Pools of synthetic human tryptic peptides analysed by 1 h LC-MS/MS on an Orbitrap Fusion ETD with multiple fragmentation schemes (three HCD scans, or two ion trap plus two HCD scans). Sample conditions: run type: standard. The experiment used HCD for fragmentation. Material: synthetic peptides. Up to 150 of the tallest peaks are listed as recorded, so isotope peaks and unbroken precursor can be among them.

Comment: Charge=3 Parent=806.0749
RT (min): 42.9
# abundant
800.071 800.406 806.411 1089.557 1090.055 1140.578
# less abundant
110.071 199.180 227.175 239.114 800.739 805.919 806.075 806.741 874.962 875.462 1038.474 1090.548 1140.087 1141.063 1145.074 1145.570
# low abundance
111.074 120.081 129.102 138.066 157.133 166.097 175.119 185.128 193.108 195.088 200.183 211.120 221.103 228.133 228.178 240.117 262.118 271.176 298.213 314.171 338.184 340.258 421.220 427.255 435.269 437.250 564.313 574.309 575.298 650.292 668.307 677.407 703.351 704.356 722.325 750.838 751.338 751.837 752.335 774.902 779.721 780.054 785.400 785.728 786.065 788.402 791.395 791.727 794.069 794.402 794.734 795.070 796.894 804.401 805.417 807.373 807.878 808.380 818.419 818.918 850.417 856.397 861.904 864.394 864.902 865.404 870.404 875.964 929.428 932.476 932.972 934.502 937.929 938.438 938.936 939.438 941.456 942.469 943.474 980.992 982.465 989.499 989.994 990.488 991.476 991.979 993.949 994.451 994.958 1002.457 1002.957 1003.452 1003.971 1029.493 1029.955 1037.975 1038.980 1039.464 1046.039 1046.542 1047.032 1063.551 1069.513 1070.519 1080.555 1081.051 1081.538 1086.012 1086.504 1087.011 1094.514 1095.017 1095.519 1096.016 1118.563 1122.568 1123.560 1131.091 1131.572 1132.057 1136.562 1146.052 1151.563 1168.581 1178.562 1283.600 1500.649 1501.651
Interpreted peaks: 110.071 -> immonium H, 111.074 -> immonium H isotope, 120.081 -> immonium F, 175.119 -> y1, 211.120 -> a2, 221.103 -> b2-H2O, 228.133 -> internal LN, 239.114 -> b2, 240.117 -> b2 isotope, 271.176 -> y2-NH3, 421.220 -> b4-H2O, 435.269 -> y3, 564.313 -> y4, 650.292 -> b6-H2O, 668.307 -> b6, 677.407 -> y5, 774.902 -> y12^2, 796.894 -> b14-H2O^2, 800.071 -> precursor-H2O^3, 800.406 -> precursor-H2O^3 isotope, 800.739 -> precursor-H2O^3 2nd isotope, 806.075 -> precursor^3, 806.411 -> precursor^3 isotope, 806.741 -> precursor^3 2nd isotope, 818.419 -> y13^2, 818.918 -> y13^2 isotope, 850.417 -> b8-H2O, 861.904 -> b15-NH3^2, 870.404 -> b15^2, 874.962 -> y14^2, 875.462 -> y14^2 isotope, 875.964 -> y14^2 2nd isotope, 932.476 -> y15^2, 932.972 -> y15^2 isotope, 934.502 -> y7, 980.992 -> y16-NH3^2, 982.465 -> b17-H2O^2, 989.499 -> y16^2, 989.994 -> y16^2 isotope, 990.488 -> y16^2 2nd isotope, 991.476 -> b17^2, 991.979 -> b17^2 isotope, 1046.039 -> y17^2, 1046.542 -> y17^2 isotope, 1063.551 -> y8, 1080.555 -> y18-H2O^2, 1081.051 -> y18-NH3^2, 1089.557 -> y18^2, 1090.055 -> y18^2 isotope, 1090.548 -> y18^2 2nd isotope, 1131.091 -> y19-H2O^2, 1131.572 -> y19-NH3^2, 1140.087 -> y19^2, 1178.562 -> y9
Match: HTSLNDLSLTRDEQEIEFLR
Reliability: high
Chemical formula: C103H166N30O37
Precursor error: -0.1 ppm
Share of listed intensity explained: 60%
Bonds covered: 15 of 19
Measured neutral mass: 2415.203 Da
Order taken from the database: L9-R11, Q14-E15, F18-L19
Looks chimeric with: ILLAEFNLGC(cam)DVQHTEHVYR (3+, m/z 805.40): 227.175 -> b2, 338.184 -> y2, 340.258 -> b3, 437.250 -> y3, 574.309 -> y4, 703.351 -> y5, 804.401 -> y6, 941.456 -> y7, 1069.513 -> y8, 1168.581 -> y9